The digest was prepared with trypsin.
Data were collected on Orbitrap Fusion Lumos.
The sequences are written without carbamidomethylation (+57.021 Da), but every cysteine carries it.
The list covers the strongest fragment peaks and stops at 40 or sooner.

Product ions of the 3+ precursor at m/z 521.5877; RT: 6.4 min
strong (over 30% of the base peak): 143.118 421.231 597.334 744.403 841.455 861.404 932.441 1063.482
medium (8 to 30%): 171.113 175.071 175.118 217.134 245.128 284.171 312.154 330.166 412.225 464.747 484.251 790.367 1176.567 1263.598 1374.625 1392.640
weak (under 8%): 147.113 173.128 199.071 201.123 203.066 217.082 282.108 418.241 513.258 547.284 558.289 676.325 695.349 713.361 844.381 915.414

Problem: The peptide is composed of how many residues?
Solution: The peptide is 14 residues long.

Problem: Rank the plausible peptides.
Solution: AVESLMAANEEKDR
Confidence in the match: confident, 99%
Also possible: n/a

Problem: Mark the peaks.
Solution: a2 (143.118), b2 (171.113), internal SL-CO (173.128), y1 (175.118), internal ES-H2O (199.071), internal SL (201.123), internal ES (217.082), internal ESL-H2O (312.154), internal ESL (330.166), y3 (418.241), y4 (547.284), y5 (676.325), y6 (790.367), y7-NH3 (844.381), y7 (861.404), y8-NH3 (915.414), y8 (932.441), y9 (1063.482), y10 (1176.567), y11 (1263.598), y12-H2O (1374.625), y12 (1392.640)
Probably co-isolated: DSPFLAEHK [z=2] - y1 (147.113), b2 (203.066), y2 (284.171), y4 (484.251), y5 (597.334), y6 (744.403), y7 (841.455)